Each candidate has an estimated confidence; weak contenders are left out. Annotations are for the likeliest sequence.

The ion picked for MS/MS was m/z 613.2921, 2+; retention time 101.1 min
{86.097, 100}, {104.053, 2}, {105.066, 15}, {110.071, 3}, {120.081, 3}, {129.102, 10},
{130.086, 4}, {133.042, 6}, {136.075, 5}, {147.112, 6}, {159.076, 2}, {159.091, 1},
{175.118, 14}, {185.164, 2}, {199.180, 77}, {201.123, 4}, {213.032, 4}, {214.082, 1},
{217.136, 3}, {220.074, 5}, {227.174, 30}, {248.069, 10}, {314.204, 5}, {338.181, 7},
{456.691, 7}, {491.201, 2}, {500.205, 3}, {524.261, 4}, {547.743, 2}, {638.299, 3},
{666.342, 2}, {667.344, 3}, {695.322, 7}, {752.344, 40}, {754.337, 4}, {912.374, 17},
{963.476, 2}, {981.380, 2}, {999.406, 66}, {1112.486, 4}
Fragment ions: {"y(1) +R": 175.12, "y(2) +Y": 338.18, "y(3) +W": 524.26, "y(4) +N": 638.30, "y(5) +G": 695.32, "y(6) +G": 752.34, "y(7) +C[Carbamidomethyl]": 912.37, "y(7)^2": 456.69, "y(8) +S": 999.41, "y(8)^2": 500.21, "y(9) +L": 1112.49, "b(2) +LL": 227.17, "b(3) +S": 314.20, "y(8)-H2O^2": 491.20, "y(9)-H2O^2": 547.74, "a(2)": 199.18, "internal-LS": 201.12, "internal-SC[Carbamidomethyl]-CO": 220.07, "internal-SC[Carbamidomethyl]": 248.07, "imm L/I": 86.10, "imm C(cam)": 133.04, "imm Y": 136.08, "imm W": 159.09}
Peptide matches: {"LLSC[Carbamidomethyl]GGNWYR": "99%"}
Molecular formula: C54H80N16O15S
Precursor mass error: -1.1 ppm
Explained intensity: 86%
Source protein: Midasin (MDN1, Q9NU22)
Position in protein: 446-455
Taxon: Homo sapiens
Neutral mass: 1224.570 Da
Residues whose order the peaks leave open: none

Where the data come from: The biological source of the sample is Homo sapiens. The digest was prepared with trypsin. Peptide fragmentation: HCD.